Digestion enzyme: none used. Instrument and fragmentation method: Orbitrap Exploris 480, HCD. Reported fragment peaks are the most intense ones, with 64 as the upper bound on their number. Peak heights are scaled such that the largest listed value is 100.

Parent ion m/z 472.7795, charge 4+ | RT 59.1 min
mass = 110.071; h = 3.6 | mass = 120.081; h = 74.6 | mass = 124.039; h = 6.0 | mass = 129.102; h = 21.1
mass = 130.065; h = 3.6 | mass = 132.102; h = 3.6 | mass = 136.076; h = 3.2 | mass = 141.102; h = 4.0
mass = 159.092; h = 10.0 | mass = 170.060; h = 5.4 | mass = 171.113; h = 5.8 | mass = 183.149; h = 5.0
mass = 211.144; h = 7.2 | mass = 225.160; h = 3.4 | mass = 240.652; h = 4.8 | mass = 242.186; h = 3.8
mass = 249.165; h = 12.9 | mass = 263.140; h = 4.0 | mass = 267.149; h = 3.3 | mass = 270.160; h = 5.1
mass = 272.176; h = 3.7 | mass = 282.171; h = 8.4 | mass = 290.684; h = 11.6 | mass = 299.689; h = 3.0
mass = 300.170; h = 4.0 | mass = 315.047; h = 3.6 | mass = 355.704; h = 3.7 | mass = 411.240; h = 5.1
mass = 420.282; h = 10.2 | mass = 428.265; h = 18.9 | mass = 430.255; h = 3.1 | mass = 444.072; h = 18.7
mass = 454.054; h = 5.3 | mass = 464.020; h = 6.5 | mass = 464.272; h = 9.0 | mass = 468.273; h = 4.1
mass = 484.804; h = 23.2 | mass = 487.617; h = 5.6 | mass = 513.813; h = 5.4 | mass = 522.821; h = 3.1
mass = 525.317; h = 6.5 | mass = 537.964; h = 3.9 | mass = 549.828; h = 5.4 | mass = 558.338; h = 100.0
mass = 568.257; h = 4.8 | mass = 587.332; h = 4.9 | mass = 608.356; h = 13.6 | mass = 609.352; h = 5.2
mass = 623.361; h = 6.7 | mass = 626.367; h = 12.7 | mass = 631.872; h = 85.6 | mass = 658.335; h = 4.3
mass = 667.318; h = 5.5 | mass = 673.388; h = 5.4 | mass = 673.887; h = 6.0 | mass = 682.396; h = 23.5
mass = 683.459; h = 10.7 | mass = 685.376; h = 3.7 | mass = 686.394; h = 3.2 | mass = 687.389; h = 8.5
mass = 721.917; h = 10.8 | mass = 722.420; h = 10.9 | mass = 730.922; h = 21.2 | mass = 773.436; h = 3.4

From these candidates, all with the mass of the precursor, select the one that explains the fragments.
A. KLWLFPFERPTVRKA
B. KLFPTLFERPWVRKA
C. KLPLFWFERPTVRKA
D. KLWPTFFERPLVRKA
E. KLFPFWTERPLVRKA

KLWPTFFERPLVRKA (D).

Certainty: secure
Ions assigned: Imm-F at 120.08, Imm-W at 159.09, internal-PL-CO at 183.15, internal-PL at 211.14, b(2)-NH3 at 225.16, b(2) at 242.19, internal-LW-CO at 272.18, internal-LW at 300.17, b(3)-NH3 at 411.24, y(7)^2+ at 420.28, b(3) at 428.27, prec-H2O^4+ at 468.27, y(8)^2+ at 484.80, y(12)^3+ at 487.62, b(4) at 525.32, y(9)-NH3^2+ at 549.83, y(9)^2+ at 558.34, y(14)^3+ at 587.33, b(5)-H2O at 608.36, y(10)-NH3^2+ at 623.36, b(5) at 626.37, y(10)^2+ at 631.87, y(11)-H2O^2+ at 673.39, y(11)-NH3^2+ at 673.89, y(11)^2+ at 682.40, y(6) at 683.46, y(12)-H2O^2+ at 721.92, y(12)-H2O^2+ 13C at 722.42, y(12)^2+ at 730.92, b(6) at 773.44